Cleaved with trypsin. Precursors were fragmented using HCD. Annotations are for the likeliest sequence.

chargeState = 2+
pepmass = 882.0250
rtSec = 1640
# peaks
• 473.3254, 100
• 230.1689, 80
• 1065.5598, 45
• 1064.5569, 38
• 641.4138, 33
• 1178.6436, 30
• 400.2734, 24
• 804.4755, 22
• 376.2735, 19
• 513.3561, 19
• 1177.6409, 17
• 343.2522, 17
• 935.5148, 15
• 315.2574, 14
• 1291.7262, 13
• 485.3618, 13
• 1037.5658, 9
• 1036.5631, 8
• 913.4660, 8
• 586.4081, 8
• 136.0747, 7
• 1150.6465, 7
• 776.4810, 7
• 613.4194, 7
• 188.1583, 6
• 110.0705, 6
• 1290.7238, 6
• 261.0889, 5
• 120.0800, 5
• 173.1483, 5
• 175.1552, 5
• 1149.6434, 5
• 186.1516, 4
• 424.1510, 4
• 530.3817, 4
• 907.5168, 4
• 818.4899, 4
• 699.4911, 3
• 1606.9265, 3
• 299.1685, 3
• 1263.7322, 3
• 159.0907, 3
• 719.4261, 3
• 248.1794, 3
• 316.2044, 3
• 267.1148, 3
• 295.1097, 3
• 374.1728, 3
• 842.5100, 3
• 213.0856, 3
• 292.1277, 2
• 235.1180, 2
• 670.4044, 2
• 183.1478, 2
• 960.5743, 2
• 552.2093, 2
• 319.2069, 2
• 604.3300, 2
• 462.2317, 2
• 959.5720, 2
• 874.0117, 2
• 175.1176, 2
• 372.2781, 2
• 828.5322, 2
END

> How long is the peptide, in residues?
It has 11 residues.

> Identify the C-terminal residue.
K (lysine).

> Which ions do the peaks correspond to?
| m/z | ion |
|---|---|
| 376.2735 | y1 +K(tmt) |
| 473.3254 | y2 +P |
| 586.4081 | y3 +I |
| 699.4911 | y4 +L |
| 828.5322 | y5 +E |
| 959.5720 | y6 +M |
| 343.2522 | b1 +(tmt)-L |
| 400.2734 | b2 +G |
| 513.3561 | b3 +L |
| 641.4138 | b4 +Q |
| 804.4755 | b5 +Y |
| 935.5148 | b6 +M |
| 1064.5569 | b7 +E |
| 1177.6409 | b8 +L |
| 1290.7238 | b9 +I |
| 315.2574 | a1 |
| 372.2781 | a2 |
| 485.3618 | a3 |
| 613.4194 | a4 |
| 776.4810 | a5 |
| 907.5168 | a6 |
| 1036.5631 | a7 |
| 1149.6434 | a8 |
| 261.0889 | ME internal |
| 267.1148 | YM-CO internal |
| 292.1277 | QY internal |
| 295.1097 | YM internal |
| 299.1685 | GLQ internal |
| 374.1728 | MEL internal |
| 424.1510 | YME internal |
| 462.2317 | GLQY internal |
| 552.2093 | QYME internal |
| 136.0747 | Imm-Y |
| 230.1689 | cleaved tag |
| 960.5743 | y6 iso1 |
| 1037.5658 | a7 iso1 |
| 1065.5598 | b7 iso1 |

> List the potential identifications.
(tmt)-LGLQYMELIPK(tmt) [high]